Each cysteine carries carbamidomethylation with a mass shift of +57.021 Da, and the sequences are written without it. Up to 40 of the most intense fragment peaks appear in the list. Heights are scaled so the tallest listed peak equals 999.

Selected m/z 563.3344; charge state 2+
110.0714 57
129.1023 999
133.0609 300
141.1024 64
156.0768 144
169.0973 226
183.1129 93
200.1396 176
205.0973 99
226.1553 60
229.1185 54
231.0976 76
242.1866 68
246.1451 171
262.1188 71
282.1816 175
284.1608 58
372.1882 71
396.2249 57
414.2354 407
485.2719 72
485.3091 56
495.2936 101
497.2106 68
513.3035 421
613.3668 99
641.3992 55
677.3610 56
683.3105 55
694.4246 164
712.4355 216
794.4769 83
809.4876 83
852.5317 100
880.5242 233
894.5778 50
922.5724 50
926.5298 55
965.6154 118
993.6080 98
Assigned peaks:
133.06 y1 +N
246.15 y2 +I
414.24 y4 +PA
513.30 y5 +V
641.40 y6 +K
926.53 y9 +GDL
200.14 b2 +AK
372.19 b4 +GD
485.27 b5 +L
613.37 b6 +K
712.44 b7 +V
809.49 b8 +P
880.52 b9 +A
993.61 b10 +I
229.12 y2-NH3
396.22 y4-H2O
183.11 b2-NH3
694.42 b7-H2O
852.53 a9
965.62 a10
141.10 internal PA-CO
169.10 internal PA
242.19 internal LK
282.18 internal PAI
Suggested sequence: AKGDLKVPAIN (firm, 99%)
Mods: none
Elemental formula: C50H88N14O15
Mass error: -1.0 ppm
Cleavages seen: 8 of 10
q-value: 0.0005
Protein: Adenosylhomocysteinase (ahcy-1, P27604)
Protein positions: 171-181
Species: Caenorhabditis elegans
Precursor neutral mass: 1124.654 Da
Residues whose order the peaks leave open: A1-K2, G3-D4

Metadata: Sampled organism(s): Caenorhabditis elegans. Sample conditions: strain: syp-4::ha(ie29); gfp::cosa-1(meIs8); genotype: HA-tagged SYP-4, GFP-tagged COSA-1; material: meiotic nuclei from germline; time: young adult (48 hours after L1); medium: peptone-enriched nematode growth medium with E. coli OP50; treatment: bait: anti-HA antibody (SYP-4::HA); extract: anti-HA immunoprecipitation, in-gel digestion. Protease for the digest: chymotrypsin.